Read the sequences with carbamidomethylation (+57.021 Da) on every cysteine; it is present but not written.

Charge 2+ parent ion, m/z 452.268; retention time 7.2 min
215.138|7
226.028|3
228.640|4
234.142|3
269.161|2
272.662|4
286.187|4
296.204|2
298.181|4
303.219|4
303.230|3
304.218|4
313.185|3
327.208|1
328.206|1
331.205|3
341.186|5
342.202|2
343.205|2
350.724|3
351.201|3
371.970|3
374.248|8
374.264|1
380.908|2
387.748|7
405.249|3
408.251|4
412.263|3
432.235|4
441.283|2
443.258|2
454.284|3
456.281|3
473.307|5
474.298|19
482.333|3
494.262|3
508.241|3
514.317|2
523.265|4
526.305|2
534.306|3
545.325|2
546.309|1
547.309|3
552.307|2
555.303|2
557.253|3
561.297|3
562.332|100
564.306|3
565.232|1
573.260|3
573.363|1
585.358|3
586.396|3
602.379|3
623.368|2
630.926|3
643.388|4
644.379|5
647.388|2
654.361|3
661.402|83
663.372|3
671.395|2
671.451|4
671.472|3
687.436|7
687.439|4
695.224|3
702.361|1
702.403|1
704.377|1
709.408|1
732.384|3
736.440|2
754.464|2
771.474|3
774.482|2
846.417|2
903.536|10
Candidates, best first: {"EIVSTAKR": 0.99}
Mods: none | Monoisotopic mass: 902.5185 Da | Matched intensity: 53% | Cleavages seen: 5 of 7 | Protein: Small ribosomal subunit protein uS10 (rpsJ, Q57CQ7)
Peak assignments: 303.219 -> y2 +KR; 374.248 -> y3 +A; 562.332 -> y5 +ST; 661.402 -> y6 +V; 331.205 -> y6++; 774.482 -> y7 +I; 387.748 -> y7++; 342.202 -> b3 +EIV; 286.187 -> y2-NH3; 272.662 -> y5-H2O++; 643.388 -> y6-H2O; 644.379 -> y6-NH3; 215.138 -> a2; 443.258 -> parent-H2O++

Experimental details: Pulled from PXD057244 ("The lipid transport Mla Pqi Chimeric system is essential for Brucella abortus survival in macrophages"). Taxon: Brucella abortus. The study characterises Mpc, a lipid transport complex with homology to the Mla and Pqi systems, in Brucella abortus, looking at its roles in envelope stress tolerance, macrophage survival and outer membrane vesicle lipid composition. This proteomics dataset is a Strep-tag pull-down of MpcA from a strain carrying chromosomal MpcA-StrepTag, used to identify its interaction partners. Recorded for this sample: material: cell lysate; extract: Strep-tag affinity pull-down of MpcA (MagStrep XT beads). Digested with trypsin. Mass spectrometer: timsTOF Pro.